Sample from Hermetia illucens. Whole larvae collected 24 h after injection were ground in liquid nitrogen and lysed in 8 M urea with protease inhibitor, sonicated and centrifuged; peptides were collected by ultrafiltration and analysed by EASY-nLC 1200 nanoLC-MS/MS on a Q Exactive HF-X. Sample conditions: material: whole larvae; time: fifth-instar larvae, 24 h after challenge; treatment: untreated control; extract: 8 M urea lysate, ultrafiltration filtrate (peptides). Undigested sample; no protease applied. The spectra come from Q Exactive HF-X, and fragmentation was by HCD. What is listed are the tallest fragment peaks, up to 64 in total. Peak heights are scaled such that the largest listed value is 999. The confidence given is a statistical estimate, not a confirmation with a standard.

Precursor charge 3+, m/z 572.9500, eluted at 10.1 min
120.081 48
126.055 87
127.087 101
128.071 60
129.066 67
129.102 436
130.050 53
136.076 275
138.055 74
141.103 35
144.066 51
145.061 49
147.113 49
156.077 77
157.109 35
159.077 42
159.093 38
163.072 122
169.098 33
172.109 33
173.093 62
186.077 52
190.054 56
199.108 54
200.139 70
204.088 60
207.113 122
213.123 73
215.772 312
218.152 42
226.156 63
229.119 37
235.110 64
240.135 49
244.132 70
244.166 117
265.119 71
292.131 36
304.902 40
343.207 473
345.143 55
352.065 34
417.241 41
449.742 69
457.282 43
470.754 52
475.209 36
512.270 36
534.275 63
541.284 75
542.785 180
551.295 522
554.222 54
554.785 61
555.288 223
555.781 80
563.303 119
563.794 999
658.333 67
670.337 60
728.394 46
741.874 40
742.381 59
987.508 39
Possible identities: {"YAGIKQQEEESAHRA": 0.90}
Modified residues: none; Elemental formula: C72H113N23O26; Calculated monoisotopic mass: 1715.8227 Da; Bonds covered: 4 of 14; Source protein: Uncharacterized protein (HERILL_LOCUS118, A0A7R8U9L6); Organism: Hermetia illucens; Residues the ladder does not order: Y1-A2, I4-E9, S11-A15
Fragment ions:
m/z 136.076: imm Y
m/z 207.113: a2
m/z 235.110: b2
m/z 292.131: b3
m/z 541.284: y5
m/z 670.337: y6
m/z 741.874: y13++
m/z 742.381: y13++ iso1